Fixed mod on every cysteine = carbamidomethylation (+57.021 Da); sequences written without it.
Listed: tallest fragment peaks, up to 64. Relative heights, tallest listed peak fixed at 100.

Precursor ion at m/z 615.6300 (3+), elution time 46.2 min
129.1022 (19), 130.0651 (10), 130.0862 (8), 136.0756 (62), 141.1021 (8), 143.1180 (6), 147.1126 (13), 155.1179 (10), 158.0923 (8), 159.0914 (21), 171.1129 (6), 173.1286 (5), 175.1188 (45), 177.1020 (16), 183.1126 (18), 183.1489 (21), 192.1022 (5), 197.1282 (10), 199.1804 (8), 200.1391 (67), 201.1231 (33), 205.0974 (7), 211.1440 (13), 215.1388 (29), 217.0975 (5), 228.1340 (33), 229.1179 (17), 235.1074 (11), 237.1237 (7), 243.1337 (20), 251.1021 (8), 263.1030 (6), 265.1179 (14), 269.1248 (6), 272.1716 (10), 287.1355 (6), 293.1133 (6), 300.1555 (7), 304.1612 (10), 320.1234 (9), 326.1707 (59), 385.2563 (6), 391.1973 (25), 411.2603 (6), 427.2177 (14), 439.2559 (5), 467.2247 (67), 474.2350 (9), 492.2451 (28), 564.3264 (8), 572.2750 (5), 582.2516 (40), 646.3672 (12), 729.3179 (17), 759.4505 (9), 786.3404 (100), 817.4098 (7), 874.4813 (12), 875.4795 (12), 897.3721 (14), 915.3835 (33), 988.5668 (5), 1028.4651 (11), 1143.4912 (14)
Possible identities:
- NLYTPLDLEGFDYER | 99%
Modifications: none | Molecular formula: C84H121N19O28 | Precursor mass error: +2.9 ppm | Matched intensity: 78% | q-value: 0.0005 | Protein match: Methylmalonyl-CoA mutase (Dia5BBH33_14380, A0A8D4UV13) | Precursor neutral mass: 1843.868 Da
Marked peaks: y1 175.12 | y2 304.16 | y3 467.22 | y4 582.25 | y5 729.32 | y6 786.34 | y7 915.38 | y8 1028.47 | y9 1143.49 | b2 228.13 | b3 391.20 | b4 492.25 | b7 817.41 | y1-NH3 158.09 | y2-NH3 287.14 | y7-H2O 897.37 | b4-H2O 474.24 | b5-NH3 572.28 | a2 200.14 | internal GF-CO 177.10 | internal PL-CO 183.15 | internal LD-CO 201.12 | internal GF 205.10 | internal PL 211.14 | internal LE-CO 215.14 | internal LD 229.12 | internal FD-CO 235.11 | internal YT-CO 237.12 | internal LE 243.13 | internal FD 263.10 | internal YT 265.12 | internal YE 293.11 | internal LEG 300.16 | internal GFD 320.12 | internal PLD 326.17 | internal TPLD 427.22 | internal PLDL 439.26 | imm. Y 136.08

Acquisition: Proteins were proteolysed with trypsin. These are HCD spectra acquired on Q Exactive.